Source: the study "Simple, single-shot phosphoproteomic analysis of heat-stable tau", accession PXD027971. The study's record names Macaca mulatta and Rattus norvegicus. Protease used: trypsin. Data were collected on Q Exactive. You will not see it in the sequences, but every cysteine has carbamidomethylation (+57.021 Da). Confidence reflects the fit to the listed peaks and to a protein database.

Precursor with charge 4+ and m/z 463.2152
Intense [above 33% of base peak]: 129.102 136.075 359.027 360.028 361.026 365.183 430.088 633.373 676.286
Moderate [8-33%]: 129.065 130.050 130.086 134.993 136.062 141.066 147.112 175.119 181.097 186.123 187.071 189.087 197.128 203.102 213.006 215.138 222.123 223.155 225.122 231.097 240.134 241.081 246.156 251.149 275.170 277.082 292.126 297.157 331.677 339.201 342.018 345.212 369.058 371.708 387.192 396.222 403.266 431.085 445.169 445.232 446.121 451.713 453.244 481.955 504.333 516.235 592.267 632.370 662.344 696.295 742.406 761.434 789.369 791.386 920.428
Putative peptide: EKVGGEGGSEEEGSDKGAK
Posterior probability: 0.90
Not ruled out: -
PTMs: none
Chemical formula: C73H120N22O34
Calculated mass: 1848.8337 Da
Backbone bonds with an ion: 6 of 18
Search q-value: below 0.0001
Stretches of unproven order: E1-E10, G13-D15, G17-A18
Assignments:
- 129.10: y1-H2O
- 130.09: y1-NH3
- 147.11: y1
- 240.13: b2-H2O
- 275.17: y3
- 331.68: y7 2+
- 339.20: b3-H2O
- 387.19: y8-H2O 2+
- 396.22: b4-H2O
- 403.27: y4
- 451.71: y9-H2O 2+
- 453.24: b5-H2O
- 516.24: y10-H2O 2+
- 662.34: y7
- 791.39: y8
- 920.43: y9